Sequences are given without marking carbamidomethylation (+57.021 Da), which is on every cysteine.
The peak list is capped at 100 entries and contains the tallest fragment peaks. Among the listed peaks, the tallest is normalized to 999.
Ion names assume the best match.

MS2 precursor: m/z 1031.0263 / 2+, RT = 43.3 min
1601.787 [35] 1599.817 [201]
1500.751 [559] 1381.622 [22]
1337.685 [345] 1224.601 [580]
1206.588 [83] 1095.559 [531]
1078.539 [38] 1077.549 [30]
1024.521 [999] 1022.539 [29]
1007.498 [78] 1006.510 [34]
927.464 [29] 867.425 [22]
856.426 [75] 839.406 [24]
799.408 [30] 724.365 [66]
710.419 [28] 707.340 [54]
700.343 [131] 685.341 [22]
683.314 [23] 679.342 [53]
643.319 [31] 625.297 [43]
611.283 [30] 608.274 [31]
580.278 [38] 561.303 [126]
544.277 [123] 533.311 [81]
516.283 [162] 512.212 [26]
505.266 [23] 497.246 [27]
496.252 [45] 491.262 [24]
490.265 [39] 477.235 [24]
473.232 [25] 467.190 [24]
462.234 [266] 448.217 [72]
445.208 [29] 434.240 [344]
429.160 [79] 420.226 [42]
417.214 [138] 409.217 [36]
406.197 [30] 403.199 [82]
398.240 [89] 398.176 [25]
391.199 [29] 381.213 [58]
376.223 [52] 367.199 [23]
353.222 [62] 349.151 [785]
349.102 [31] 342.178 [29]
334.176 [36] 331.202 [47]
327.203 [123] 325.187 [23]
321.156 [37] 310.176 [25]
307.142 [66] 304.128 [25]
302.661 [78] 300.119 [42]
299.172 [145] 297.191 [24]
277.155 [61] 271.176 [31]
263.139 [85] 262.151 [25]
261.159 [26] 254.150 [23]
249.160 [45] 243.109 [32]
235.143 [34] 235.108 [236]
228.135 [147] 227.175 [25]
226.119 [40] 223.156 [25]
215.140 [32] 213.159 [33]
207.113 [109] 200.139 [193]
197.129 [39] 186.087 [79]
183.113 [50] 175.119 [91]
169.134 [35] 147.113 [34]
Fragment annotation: 175.12 y1 +R, 262.15 y2 +S, 409.22 y3 +F, 496.25 y4 +S, 643.32 y5 +F, 700.34 y6 +G, 799.41 y7 +V, 856.43 y8 +G, 927.46 y9 +A, 1024.52 y10 +P, 1095.56 y11 +A, 1224.60 y12 +E, 1337.69 y13 +I, 1500.75 y14 +Y, 1599.82 y15 +V, 235.11 b2 +YA, 349.15 b3 +N, 462.23 b4 +I, 561.30 b5 +V, 724.37 b6 +Y, 683.31 y6-NH3, 839.41 y8-NH3, 1006.51 y10-H2O, 1007.50 y10-NH3, 1077.55 y11-H2O, 1078.54 y11-NH3, 1206.59 y12-H2O, 445.21 b4-NH3, 544.28 b5-NH3, 707.34 b6-NH3, 207.11 a2, 321.16 a3, 434.24 a4, 533.31 a5, 186.09 AN internal, 200.14 NI-CO internal, 213.16 IV internal, 226.12 PAG internal, 228.14 NI internal, 235.14 VY-CO internal, 249.16 YI-CO internal, 263.14 VY internal, 277.16 YI internal, 299.17 ANI internal, 325.19 PAGV internal, 327.20 NIV internal, 376.22 IVY internal, 391.20 VGFS internal, 398.24 ANIV internal, 406.20 YIE internal, 477.24 YIEA internal, 490.27 NIVY internal, 505.27 VYIE internal
Possible peptides:
1) YANIVYIEAPAGVGFSFSR (99%)
Chemical formula: C97H141N23O27 | Calculated monoisotopic mass: 2060.0367 Da | Share of listed intensity explained: 79% | Protein's organism: Echinococcus multilocularis | Neutral mass: 2060.038 Da | Stretches of unproven order: Y1-A2

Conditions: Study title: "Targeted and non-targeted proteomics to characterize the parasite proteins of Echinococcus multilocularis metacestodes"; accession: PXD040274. Sample: Echinococcus multilocularis. Proteins were proteolysed with trypsin. Tandem mass spectra were obtained by HCD.